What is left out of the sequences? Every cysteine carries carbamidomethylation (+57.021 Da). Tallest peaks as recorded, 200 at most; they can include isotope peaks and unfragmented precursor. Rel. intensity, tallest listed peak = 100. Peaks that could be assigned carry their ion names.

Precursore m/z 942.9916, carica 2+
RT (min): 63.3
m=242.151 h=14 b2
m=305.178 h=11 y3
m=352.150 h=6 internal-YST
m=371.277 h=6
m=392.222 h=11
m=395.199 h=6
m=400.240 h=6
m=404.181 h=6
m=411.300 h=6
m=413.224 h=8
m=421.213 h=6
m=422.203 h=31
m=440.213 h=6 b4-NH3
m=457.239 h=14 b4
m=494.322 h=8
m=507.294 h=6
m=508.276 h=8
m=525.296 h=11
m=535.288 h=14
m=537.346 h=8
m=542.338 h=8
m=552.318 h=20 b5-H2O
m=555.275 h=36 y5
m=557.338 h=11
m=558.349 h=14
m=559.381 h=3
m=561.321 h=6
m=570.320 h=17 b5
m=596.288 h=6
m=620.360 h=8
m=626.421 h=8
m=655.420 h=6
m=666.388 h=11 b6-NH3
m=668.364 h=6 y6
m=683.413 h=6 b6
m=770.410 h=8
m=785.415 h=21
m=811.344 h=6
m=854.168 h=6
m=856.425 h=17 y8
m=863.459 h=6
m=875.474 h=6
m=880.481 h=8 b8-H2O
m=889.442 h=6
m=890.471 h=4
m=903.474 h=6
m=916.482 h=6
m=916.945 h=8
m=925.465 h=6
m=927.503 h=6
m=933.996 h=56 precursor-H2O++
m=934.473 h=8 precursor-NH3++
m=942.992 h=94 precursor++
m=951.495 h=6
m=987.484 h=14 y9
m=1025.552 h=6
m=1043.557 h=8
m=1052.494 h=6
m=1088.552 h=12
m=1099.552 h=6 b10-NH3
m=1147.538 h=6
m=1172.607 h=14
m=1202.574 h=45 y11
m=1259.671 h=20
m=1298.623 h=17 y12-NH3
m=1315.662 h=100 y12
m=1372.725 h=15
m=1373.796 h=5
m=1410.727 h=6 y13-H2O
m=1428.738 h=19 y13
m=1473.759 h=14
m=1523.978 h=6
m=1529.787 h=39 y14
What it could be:
  QLNTILNTMSTIYSTGK | 99%
Modified residues: none | Chemical formula: C81H137N21O28S | Calculated monoisotopic mass: 1883.9663 Da | Mass error: +1.3 ppm | Intensity explained: 58% | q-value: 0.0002 | Taxon: Mus musculus | Order not shown by the fragments: Q1-L2, N7-T8, S10-T11, Y13-S14, T15-K17

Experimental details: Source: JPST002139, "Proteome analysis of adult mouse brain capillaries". Source species: Mus musculus. Experimental condition: time: adult. Digestion enzyme: trypsin. Instrument of acquisition: TripleTOF 5600.